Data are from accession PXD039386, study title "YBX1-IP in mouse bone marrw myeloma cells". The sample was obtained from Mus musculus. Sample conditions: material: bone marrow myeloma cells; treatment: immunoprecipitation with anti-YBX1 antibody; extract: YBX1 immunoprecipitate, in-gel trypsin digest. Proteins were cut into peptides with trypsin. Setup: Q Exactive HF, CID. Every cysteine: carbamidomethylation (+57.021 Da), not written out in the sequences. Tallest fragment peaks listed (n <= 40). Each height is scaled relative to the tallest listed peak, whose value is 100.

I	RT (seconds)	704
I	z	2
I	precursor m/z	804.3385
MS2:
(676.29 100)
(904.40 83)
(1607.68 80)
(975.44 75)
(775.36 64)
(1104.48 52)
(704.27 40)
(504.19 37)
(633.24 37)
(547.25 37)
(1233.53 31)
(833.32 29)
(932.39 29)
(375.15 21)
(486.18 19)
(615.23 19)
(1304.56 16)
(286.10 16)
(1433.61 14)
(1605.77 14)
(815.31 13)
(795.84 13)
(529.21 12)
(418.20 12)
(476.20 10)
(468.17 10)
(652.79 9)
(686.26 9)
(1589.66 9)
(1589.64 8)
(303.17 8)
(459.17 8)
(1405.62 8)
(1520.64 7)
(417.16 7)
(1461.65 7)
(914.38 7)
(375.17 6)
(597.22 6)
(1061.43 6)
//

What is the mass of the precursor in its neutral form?
First m/z − 1.00728, then × 2: 1606.662 Da.

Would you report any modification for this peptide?
No, none to report.

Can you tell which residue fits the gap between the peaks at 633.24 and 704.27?
Gap: 71.03 | Match: alanine (A) | Residue mass: 71.04

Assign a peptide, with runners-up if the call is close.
{"SSEAEEAEVEEDQR": 0.99}

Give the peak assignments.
[(286.10, "b3-H2O"), (303.17, "y2"), (375.15, "b4"), (417.16, "internal SEAE"), (418.20, "y3"), (459.17, "internal EAEE"), (476.20, "a5"), (486.18, "b5-H2O"), (504.19, "b5"), (547.25, "y4"), (615.23, "b6-H2O"), (633.24, "b6"), (652.79, "y11(2+)"), (676.29, "y5"), (686.26, "b7-H2O"), (704.27, "b7"), (775.36, "y6"), (815.31, "b8-H2O"), (833.32, "b8"), (904.40, "y7"), (914.38, "b9-H2O"), (932.39, "b9"), (975.44, "y8"), (1061.43, "b10"), (1104.48, "y9"), (1233.53, "y10"), (1304.56, "y11"), (1433.61, "y12"), (1520.64, "y13"), (1607.68, "parent")]